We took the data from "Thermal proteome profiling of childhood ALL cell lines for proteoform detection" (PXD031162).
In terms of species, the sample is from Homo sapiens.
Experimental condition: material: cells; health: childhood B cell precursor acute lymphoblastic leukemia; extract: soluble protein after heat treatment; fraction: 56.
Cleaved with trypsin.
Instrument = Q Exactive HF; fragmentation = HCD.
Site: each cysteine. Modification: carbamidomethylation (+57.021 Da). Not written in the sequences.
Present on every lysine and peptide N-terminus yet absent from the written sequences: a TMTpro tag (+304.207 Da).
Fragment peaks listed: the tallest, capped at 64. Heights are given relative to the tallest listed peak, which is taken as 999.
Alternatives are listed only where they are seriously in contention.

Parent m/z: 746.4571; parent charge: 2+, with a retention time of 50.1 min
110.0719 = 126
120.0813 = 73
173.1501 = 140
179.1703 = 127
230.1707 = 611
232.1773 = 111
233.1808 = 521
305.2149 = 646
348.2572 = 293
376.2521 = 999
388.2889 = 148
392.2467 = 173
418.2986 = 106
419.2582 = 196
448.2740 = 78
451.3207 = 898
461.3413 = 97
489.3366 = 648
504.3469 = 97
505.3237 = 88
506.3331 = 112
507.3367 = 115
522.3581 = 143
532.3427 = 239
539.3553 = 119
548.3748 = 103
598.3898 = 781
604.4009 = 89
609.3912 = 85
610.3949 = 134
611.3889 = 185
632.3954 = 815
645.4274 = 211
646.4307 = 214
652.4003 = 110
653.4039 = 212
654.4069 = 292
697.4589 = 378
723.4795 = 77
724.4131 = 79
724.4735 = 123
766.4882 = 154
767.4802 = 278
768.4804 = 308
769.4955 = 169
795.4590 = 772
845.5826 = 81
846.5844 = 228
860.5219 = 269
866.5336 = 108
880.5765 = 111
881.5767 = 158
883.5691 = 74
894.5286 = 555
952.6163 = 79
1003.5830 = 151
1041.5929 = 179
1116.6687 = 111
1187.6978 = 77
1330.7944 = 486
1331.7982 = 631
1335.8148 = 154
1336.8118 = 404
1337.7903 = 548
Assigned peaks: y1 +K (451.3207), y2 +F (598.3898), y3 +V (697.4589), y4 +Y (860.5219), y5 +E(me) (1003.5830), y6 +L (1116.6687), b1 +A (376.2521), b2 +L (489.3366), b3 +E(me) (632.3954), b4 +Y (795.4590), b5 +V (894.5286), b6 +F (1041.5929), a1 (348.2572), a2 (461.3413), a3 (604.4009), a5 (866.5336), immonium F (120.0813), whole tag (305.2149)
Putative IDs:
* ALE(me)YVFK, probability 90%
Mods: methylation on E3 | Calculated mass: 1490.8994 Da | Precursor error: +0.2 ppm | Share of listed intensity explained: 47% | Backbone bonds with an ion: 6 of 6 | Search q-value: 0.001 | Source protein: Dedicator of cytokinesis protein 2 (DOCK2, Q92608) | Position in protein: 739-745 | Measured neutral mass: 1490.900 Da